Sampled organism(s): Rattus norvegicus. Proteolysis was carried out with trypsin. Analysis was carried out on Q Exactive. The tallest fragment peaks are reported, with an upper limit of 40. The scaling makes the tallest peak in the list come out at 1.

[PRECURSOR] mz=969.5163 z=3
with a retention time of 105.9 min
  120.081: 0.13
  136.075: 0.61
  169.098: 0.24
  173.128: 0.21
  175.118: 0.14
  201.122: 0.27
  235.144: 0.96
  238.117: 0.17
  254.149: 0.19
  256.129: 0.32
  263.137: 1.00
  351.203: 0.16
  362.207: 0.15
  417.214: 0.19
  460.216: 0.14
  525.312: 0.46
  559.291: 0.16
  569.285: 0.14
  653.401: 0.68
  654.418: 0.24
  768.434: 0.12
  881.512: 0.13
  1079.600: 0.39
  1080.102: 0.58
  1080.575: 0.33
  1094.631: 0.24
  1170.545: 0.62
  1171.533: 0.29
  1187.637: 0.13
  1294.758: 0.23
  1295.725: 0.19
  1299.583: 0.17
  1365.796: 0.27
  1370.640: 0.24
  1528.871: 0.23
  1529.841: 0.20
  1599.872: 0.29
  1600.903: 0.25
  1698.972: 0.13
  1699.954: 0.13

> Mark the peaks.
y(1) 175.118; y(5) 525.312; y(6) 653.401; y(7) 768.434; y(8) 881.512; y(10) 1094.631; y(12) 1294.758; y(13) 1365.796; y(14) 1528.871; y(15) 1599.872; y(16) 1698.972; y(21)^2 1079.600; b(2) 263.137; b(3) 362.207; a(2) 235.144; int PA 169.098; int VT-CO 173.128; int VT 201.122; int GPV 254.149; int PGPV 351.203; int PAGSF 460.216; int PAGSFV 559.291; immonium F 120.081; immonium Y 136.075; y(21)^2 isotope 1080.102

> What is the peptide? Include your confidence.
{"YVVTATNPAGSFVAYATVNVLDKPGPVR": "very strong, 99%"}

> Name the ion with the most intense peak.
m/z 263.137: b(2), the first 2 residues (YV), charge 1+.